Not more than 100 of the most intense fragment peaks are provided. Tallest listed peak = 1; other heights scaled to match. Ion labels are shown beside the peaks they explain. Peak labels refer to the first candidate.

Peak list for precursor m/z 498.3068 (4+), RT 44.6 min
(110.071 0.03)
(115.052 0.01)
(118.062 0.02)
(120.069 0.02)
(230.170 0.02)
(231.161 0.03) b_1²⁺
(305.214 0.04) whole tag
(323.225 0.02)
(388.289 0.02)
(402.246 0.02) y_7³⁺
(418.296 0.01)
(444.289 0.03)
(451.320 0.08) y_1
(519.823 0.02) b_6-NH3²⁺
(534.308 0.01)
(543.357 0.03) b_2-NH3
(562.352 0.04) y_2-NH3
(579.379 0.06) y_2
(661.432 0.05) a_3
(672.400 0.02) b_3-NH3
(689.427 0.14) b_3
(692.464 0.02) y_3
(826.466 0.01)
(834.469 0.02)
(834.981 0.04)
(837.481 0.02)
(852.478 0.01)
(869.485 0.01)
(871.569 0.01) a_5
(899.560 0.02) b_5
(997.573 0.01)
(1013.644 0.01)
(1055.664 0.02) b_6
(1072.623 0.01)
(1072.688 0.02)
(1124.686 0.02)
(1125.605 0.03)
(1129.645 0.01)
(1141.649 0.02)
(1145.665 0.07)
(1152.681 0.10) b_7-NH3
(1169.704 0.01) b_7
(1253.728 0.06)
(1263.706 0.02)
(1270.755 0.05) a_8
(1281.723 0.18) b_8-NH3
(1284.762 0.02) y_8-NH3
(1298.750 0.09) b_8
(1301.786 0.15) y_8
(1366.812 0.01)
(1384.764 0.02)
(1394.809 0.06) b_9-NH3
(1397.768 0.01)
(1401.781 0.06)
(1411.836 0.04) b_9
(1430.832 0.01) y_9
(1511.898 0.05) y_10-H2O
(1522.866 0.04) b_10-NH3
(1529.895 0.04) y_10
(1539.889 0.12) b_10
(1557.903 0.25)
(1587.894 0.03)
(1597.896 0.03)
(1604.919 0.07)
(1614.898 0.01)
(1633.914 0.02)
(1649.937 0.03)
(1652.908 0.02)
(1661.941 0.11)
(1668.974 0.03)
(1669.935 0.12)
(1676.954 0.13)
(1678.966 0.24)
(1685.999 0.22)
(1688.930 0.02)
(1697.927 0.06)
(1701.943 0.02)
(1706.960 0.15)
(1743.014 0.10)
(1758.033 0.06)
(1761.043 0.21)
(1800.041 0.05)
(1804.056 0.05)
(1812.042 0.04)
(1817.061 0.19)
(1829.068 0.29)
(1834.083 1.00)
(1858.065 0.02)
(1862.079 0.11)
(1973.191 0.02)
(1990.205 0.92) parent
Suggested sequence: [TMTpro]-RVEPLRNELQK[TMTpro] [99%]
Formula: C75[13C]14H154N22[15N]4O24
Monoisotopic mass: 1989.1980 Da
Precursor mass error: +0.0 ppm
Bond coverage: 10 of 10
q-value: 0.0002
Neutral mass: 1989.198 Da
Order not shown by the fragments: none

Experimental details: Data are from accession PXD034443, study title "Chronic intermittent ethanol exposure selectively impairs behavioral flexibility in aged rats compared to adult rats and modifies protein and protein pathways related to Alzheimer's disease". Derived from Rattus norvegicus. Sample conditions: material: hippocampus; time: young adult (8 weeks old at start); tmt mix: ethanol gavage and water gavage rats; fraction: 6. Proteolysis: trypsin. Spectra from Q Exactive HF.